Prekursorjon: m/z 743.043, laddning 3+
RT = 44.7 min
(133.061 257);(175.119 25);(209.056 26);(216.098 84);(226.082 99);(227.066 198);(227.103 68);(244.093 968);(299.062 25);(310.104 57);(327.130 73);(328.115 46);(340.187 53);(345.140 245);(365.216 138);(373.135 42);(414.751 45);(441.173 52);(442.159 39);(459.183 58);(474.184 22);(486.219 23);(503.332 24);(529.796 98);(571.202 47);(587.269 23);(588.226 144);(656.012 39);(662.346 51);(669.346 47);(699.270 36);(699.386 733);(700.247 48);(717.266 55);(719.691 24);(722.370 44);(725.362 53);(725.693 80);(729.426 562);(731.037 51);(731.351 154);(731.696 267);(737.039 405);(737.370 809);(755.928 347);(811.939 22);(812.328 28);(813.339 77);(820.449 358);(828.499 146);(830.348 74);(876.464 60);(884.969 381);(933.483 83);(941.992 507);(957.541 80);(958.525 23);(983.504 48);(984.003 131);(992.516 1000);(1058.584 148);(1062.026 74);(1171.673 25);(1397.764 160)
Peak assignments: 175.119 y1 +R; 503.332 y4 +SIK; 729.426 y6 +PE; 365.216 y6++; 828.499 y7 +V; 414.751 y7++; 957.541 y8 +E; 1058.584 y9 +T; 529.796 y9++; 1171.673 y10 +I; 1397.764 y12 +PE; 699.386 y12++; 755.928 y13++ +L; 820.449 y14++ +E; 884.969 y15++ +E; 941.992 y16++ +N; 992.516 y17++ +T; 244.093 b2 +DQ; 345.140 b3 +T; 459.183 b4 +N; 588.226 b5 +E; 717.266 b6 +E; 830.348 b7 +L; 811.939 y14-NH3++; 876.464 y15-NH3++; 933.483 y16-NH3++; 983.504 y17-H2O++; 984.003 y17-NH3++; 226.082 b2-H2O; 227.066 b2-NH3; 327.130 b3-H2O; 328.115 b3-NH3; 441.173 b4-H2O; 442.159 b4-NH3; 571.202 b5-NH3; 700.247 b6-NH3; 216.098 a2; 737.039 precursor-H2O+++; 737.370 precursor-NH3+++; 227.103 internal PE; 340.187 internal ELP; 373.135 internal NEE; 474.184 internal TNEE; 486.219 internal NEEL; 669.346 internal PEITEV
Putative IDs: {"DQTNEELPEITEVPESIKR": 0.99}
Elemental formula: C94H155N25O37; Bond coverage: 13 of 18; From protein: CMT1A duplicated region transcript 15 protein (CDRT15, Q96T59); Position in protein: 127-145; Order taken from the database: D1-Q2, P8-E9, P14-E15, S16-K18

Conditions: This one is from Homo sapiens. Digestion protease: trypsin. Fragmentation method: HCD.